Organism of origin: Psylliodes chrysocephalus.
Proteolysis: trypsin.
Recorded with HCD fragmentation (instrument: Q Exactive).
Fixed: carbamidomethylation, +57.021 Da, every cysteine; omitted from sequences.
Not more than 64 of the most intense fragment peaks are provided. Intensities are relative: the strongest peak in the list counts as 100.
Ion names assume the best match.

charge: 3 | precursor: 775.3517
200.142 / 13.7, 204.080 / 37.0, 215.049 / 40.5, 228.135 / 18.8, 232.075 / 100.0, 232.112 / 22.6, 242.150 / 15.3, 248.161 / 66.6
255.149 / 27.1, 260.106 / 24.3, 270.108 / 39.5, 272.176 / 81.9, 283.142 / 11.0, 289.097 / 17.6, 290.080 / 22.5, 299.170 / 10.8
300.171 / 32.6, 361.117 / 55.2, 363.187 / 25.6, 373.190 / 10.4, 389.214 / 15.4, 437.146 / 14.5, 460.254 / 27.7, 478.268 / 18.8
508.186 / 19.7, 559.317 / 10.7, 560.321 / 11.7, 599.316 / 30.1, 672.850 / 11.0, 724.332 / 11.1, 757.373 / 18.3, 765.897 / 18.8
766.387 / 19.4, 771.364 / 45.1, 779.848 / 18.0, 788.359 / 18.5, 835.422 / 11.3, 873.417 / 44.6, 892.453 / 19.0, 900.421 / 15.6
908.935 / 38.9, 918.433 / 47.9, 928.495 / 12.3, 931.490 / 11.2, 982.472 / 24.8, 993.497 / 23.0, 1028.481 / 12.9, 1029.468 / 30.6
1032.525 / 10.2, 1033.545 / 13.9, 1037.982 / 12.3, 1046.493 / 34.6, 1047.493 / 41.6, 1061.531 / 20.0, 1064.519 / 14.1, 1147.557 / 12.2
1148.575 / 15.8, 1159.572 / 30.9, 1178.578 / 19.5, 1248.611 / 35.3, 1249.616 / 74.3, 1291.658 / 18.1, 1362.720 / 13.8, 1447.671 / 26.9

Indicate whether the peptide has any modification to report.
No.

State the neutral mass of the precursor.
Taking the proton mass 1.00728 off the m/z and then multiplying by 3 gives 2323.033 Da.

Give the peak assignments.
248.161 (y2), 363.187 (y3), 599.316 (y5), 771.364 (y7), 918.433 (y8), 1046.493 (y9), 1159.572 (y10), 1447.671 (y12), 724.332 (y12 2+), 788.359 (y13 2+), 873.417 (y15 2+), 908.935 (y16 2+), 982.472 (y17 2+), 232.075 (b2), 361.117 (b3), 508.186 (b4), 900.421 (y8-H2O), 1028.481 (y9-H2O), 1029.468 (y9-NH3), 779.848 (y13-NH3 2+), 1037.982 (y18-H2O 2+), 204.080 (a2), 242.150 (internal LQ), 289.097 (internal QC), 290.080 (internal CE), 299.170 (internal GLQ), 437.146 (internal CEF), 1047.493 (y9 13C)

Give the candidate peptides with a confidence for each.
ACEFAGLQCQIQFGDHVDTK
Estimated probability: 99%
Looks chimeric with: CVINATGPFTDSIR, 2+, precursor 775.89. Ions: 260.106 (b2), 373.190 (b3), 892.453 (y8), 993.497 (y9), 1178.578 (y11), 1291.658 (y12)